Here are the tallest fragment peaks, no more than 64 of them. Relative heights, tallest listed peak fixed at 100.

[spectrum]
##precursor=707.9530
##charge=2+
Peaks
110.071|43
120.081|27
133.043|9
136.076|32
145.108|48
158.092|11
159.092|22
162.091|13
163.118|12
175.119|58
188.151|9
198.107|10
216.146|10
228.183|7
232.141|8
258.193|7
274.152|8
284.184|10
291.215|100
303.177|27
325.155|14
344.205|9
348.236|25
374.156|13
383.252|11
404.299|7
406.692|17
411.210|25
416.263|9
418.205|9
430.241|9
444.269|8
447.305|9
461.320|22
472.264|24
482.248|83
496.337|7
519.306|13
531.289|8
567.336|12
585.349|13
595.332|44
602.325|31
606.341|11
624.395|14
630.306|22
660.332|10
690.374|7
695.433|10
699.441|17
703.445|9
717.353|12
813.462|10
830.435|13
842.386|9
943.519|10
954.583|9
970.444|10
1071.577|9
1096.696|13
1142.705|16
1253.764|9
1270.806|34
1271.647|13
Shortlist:
1) (+144.10)-RVLQALEGLK(+144.10) (0.90)
Modifications: an iTRAQ 4-plex tag on the N-terminus and an iTRAQ 4-plex tag on K10
Theoretical neutral mass: 1413.8911 Da
Precursor mass error: +0.2 ppm
Cleavages seen: 4 of 9
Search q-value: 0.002
Taxon: Mus musculus
Neutral mass: 1413.891 Da
Stretches of unproven order: R1-A5, L6-E7
Peak assignments:
291.215 y1
145.108 whole tag
461.320 y3
699.441 precursor-17(2+)
624.395 b4-17
383.252 b2-17
695.433 b5-17
954.583 b7
703.445 y5
496.337 b3-17
404.299 y2

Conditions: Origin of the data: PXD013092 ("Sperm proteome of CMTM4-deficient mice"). Organism of origin: Mus musculus. Recorded for this sample: material: sperm; itraq mix: Cmtm4 knockout and wild type. Proteolytic enzyme: trypsin. Spectrometer: Q Exactive.